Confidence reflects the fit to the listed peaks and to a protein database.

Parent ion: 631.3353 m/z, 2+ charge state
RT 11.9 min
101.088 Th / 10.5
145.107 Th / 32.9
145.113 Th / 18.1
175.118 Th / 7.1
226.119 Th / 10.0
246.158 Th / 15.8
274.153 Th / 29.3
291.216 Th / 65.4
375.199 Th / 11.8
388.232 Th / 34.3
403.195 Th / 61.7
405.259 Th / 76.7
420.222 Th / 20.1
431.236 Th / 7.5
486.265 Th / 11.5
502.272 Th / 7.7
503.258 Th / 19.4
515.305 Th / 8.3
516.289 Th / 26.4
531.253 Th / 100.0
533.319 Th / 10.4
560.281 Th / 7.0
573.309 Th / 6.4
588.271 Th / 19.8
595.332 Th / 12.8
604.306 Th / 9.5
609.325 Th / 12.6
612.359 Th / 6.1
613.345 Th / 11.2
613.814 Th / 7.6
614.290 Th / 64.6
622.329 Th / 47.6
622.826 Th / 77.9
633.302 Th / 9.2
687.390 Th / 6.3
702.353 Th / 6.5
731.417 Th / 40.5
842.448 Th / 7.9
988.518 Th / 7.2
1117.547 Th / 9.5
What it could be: {"(itraq4)-EEQTPQNK(itraq4)": 0.99}
Modified residues: an iTRAQ 4-plex tag on the N-terminus and an iTRAQ 4-plex tag on K8
Formula: C47[13C]6H88N14[15N]2O19
Calculated monoisotopic mass: 1260.6554 Da
Intensity explained: 77%
Cleavages seen: 6 of 7
Species: Homo sapiens
Order not fixed by the main ion series: T4-P5
Explained peaks: int PQ at 226.119 | a(1) at 246.158 | b(1) at 274.153 | y(1) at 291.216 | a(2) at 375.199 | y(2)-17 at 388.232 | b(2) at 403.195 | y(2) at 405.259 | a(3) at 503.258 | y(3)-18 at 515.305 | y(3)-17 at 516.289 | b(3) at 531.253 | y(3) at 533.319 | y(4)-18 at 612.359 | y(4)-17 at 613.345 | b(4)-18 at 614.290 | parent-18^2 at 622.329 | parent-17^2 at 622.826 | y(5) at 731.417 | y(6)-17 at 842.448 | y(7) at 988.518

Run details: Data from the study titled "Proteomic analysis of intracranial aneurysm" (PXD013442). The sample material stems from Homo sapiens. Sample conditions: material: brain vessel tissue; groups in itraq mix: control and three intracranial aneurysm subgroups (pooled). Digestion enzyme: trypsin. Data were collected with HCD fragmentation on LTQ Orbitrap.